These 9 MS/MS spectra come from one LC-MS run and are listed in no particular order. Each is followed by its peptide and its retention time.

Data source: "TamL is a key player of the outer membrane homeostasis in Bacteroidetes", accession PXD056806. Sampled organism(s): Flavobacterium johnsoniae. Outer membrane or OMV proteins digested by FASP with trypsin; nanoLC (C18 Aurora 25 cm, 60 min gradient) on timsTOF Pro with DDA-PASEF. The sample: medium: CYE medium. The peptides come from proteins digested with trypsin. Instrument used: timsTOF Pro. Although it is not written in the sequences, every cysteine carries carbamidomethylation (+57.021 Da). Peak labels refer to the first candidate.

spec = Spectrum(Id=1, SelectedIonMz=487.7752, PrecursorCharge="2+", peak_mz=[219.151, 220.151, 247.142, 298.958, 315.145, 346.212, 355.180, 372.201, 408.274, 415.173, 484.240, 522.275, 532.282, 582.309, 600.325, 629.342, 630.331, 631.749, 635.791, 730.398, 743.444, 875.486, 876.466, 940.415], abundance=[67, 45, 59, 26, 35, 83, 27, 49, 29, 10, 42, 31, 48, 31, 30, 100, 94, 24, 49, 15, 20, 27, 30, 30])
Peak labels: 219.151 a2; 247.142 b2; 346.212 b3; 532.282 y4; 629.342 y5; 875.486 y7
Candidates, best first: {"VFVPAWQK": "near certain"}
Recorded at 53.0 min

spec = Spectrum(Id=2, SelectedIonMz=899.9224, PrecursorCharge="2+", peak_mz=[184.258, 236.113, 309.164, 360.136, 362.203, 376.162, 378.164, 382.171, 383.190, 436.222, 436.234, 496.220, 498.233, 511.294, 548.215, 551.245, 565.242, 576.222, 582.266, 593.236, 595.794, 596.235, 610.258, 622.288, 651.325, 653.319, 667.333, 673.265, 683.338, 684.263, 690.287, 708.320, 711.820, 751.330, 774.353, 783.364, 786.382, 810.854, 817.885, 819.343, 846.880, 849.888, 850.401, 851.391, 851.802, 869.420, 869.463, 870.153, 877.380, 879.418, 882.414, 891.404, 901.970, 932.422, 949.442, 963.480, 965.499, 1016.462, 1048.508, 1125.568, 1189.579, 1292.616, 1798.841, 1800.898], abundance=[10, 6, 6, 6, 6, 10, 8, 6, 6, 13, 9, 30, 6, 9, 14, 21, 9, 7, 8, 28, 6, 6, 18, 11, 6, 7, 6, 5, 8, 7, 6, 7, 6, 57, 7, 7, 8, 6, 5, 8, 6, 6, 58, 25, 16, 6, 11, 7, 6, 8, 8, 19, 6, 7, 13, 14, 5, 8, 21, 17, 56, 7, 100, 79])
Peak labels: 376.162 int FNN; 382.171 b3; 436.222 y4; 496.220 b4; 551.245 y5; 582.266 a5; 593.236 b5-NH3; 610.258 b5; 622.288 y6; 690.287 b6-NH3; 751.330 y7; 774.353 y14-NH3++; 850.401 y8; 891.404 prec-NH3++; 932.422 b8-NH3; 949.442 b8; 963.480 y9; 1048.508 b9; 1189.579 y11; 1798.841 prec
Candidates, best first: {"AYFNNPELVEADAM(+15.99)AK": "near certain"}
Recorded at 56.7 min

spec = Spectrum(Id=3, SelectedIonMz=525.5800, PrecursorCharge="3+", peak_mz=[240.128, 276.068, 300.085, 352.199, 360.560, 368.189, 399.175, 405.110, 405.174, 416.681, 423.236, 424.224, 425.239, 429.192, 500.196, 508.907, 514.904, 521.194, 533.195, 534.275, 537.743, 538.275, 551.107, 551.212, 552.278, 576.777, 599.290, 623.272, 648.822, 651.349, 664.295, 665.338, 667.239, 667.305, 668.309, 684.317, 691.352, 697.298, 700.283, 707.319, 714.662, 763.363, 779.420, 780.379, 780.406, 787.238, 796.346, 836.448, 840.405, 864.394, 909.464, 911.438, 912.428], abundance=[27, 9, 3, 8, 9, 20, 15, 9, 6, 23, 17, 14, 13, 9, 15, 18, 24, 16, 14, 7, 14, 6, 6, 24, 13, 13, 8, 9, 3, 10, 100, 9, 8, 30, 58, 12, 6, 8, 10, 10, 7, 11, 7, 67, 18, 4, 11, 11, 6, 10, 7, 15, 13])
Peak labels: 352.199 b3; 405.110 int CDE; 423.236 b4; 551.212 y4; 552.278 b5; 664.295 y5; 667.305 b6; 911.438 b8
Candidates, best first: {"TLHAEDLMICDEK": "near certain"}
Recorded at 47.7 min

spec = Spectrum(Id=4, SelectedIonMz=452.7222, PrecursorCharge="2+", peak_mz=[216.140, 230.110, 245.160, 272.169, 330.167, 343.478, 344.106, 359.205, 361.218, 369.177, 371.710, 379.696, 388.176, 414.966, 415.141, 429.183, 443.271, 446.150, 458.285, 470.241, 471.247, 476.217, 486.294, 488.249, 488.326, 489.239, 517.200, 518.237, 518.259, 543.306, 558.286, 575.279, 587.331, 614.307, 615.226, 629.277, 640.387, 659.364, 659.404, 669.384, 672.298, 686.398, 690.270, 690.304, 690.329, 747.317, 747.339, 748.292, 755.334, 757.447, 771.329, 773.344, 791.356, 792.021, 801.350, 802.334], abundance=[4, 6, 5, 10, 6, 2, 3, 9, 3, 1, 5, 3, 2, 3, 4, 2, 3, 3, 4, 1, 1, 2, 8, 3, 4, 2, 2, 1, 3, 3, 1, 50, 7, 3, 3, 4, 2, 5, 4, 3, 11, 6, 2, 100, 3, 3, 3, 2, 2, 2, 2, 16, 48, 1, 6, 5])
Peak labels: 330.167 b3; 359.205 y3; 470.241 y4-H2O; 488.249 y4; 575.279 y5; 672.298 y6-H2O; 690.304 y6; 773.344 y7-H2O; 791.356 y7
Candidates, best first: {"LTDSEPSR": "near certain"}
Recorded at 7.6 min

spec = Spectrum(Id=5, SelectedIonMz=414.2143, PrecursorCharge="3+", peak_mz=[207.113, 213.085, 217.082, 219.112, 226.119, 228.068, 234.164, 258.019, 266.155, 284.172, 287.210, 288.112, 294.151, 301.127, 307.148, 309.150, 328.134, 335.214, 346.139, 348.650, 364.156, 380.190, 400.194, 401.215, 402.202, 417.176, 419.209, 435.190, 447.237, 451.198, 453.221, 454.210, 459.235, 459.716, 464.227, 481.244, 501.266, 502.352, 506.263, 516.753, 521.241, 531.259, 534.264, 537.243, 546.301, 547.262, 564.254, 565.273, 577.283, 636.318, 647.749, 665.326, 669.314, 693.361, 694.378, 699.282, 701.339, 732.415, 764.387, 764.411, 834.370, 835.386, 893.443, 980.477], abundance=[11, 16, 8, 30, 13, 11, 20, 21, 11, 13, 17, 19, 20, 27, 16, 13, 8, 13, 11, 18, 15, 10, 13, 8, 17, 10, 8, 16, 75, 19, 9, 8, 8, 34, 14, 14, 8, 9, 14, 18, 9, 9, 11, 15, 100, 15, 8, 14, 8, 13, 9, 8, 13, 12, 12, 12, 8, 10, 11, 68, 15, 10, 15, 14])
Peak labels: 284.172 y2; 400.194 int VYH; 447.237 y3; 481.244 int AFVY; 546.301 y4; 547.262 int FVYH; 693.361 y5; 764.411 y6; 893.443 y7; 980.477 y8
Candidates, best first: {"LFSEAFVYHK": "very likely"}
Recorded at 52.6 min

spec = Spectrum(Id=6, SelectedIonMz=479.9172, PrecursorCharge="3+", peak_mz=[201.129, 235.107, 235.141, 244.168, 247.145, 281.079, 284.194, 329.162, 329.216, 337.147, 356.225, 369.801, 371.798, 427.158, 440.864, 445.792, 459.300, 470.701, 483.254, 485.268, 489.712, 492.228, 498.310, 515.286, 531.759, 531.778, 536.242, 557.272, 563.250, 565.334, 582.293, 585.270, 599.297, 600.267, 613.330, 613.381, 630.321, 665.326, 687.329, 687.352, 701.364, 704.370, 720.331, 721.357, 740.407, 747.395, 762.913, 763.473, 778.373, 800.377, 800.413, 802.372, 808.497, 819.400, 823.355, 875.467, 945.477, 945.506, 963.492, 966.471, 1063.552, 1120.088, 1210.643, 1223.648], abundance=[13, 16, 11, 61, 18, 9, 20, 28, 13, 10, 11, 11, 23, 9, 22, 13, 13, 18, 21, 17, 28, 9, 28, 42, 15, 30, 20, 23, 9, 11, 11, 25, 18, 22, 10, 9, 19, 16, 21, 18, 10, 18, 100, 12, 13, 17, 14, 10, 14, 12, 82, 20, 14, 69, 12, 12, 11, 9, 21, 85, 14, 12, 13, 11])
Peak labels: 244.168 y2; 515.286 y4; 531.759 b9-NH3++; 531.778 y9++; 630.321 y5; 687.352 y6; 800.413 y7; 945.477 y8-H2O; 963.492 y8
Candidates, best first: {"DLFVYLGDRDPK": "near certain"}
Recorded at 65.7 min

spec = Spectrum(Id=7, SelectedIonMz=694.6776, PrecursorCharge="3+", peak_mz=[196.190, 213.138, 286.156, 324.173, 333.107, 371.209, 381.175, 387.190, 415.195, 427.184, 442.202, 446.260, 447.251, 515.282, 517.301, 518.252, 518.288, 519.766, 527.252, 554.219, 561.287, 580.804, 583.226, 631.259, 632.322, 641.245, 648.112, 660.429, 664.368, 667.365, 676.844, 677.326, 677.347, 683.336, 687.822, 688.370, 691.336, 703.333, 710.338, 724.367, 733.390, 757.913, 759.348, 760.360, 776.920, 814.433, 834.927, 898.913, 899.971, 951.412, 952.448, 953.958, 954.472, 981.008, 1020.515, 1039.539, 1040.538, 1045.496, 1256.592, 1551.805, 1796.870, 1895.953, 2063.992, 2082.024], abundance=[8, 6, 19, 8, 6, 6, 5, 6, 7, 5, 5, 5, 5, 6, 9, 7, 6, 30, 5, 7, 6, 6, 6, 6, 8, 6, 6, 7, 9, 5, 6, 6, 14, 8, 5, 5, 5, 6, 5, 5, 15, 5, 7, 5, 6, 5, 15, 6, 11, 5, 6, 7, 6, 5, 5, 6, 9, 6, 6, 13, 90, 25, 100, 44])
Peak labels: 286.156 b2; 324.173 y6-NH3++; 387.190 int DSLA; 415.195 b3; 446.260 y4; 517.301 y5; 519.766 y9++; 632.322 y11-H2O++; 664.368 y6; 676.844 y12++; 733.390 y13++; 1020.515 y9-H2O; 1796.870 y16; 1895.953 y17; 2082.024 prec
Candidates, best first: {"WVEDSLAKDPNYFADLAK": "near certain"}
Recorded at 71.7 min

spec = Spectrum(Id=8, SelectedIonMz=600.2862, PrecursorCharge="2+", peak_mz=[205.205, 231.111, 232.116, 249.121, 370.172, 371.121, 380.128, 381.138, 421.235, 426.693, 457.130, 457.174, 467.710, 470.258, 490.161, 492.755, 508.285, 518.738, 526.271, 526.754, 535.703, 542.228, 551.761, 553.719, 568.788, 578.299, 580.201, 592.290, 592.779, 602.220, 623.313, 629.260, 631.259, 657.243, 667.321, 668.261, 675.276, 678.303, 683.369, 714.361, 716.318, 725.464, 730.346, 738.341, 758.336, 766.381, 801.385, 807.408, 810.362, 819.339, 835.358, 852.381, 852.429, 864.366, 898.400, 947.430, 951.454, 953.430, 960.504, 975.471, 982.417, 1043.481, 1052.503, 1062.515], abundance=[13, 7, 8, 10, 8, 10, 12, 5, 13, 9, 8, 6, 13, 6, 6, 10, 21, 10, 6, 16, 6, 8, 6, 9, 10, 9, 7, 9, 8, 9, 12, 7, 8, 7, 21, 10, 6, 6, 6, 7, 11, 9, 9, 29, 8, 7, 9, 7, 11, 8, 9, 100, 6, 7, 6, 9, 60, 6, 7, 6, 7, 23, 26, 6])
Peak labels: 231.111 b2-H2O; 249.121 b2; 426.693 y7++; 467.710 y8-NH3++; 508.285 y4; 526.754 y9++; 623.313 y5; 738.341 y6; 835.358 y7-NH3; 852.381 y7; 951.454 y8; 1052.503 y9
Candidates, best first: {"FTVNDDYAVR": "near certain"}
Recorded at 41.5 min

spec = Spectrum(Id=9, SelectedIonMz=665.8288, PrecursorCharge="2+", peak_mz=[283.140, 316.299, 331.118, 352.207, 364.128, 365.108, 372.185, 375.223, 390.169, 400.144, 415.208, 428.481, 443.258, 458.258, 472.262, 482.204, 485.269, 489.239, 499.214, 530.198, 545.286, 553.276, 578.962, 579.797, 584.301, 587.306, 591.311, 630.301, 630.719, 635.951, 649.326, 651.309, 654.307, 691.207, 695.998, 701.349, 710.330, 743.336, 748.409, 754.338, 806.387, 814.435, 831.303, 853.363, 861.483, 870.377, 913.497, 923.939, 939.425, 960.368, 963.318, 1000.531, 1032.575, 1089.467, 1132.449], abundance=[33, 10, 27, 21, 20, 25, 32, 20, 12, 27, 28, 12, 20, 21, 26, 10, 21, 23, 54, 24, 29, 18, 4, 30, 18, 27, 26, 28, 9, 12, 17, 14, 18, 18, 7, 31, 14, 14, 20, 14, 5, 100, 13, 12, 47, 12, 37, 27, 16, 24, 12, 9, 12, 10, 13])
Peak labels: 331.118 b4; 375.223 y3; 400.144 b5-H2O; 499.214 b6-H2O; 579.797 y11++; 587.306 y5; 630.301 b7; 701.349 y6; 814.435 y7; 913.497 y8; 1000.531 y9
Candidates, best first: {"GDGTSVINPDDIK": "near certain"}
Recorded at 43.7 min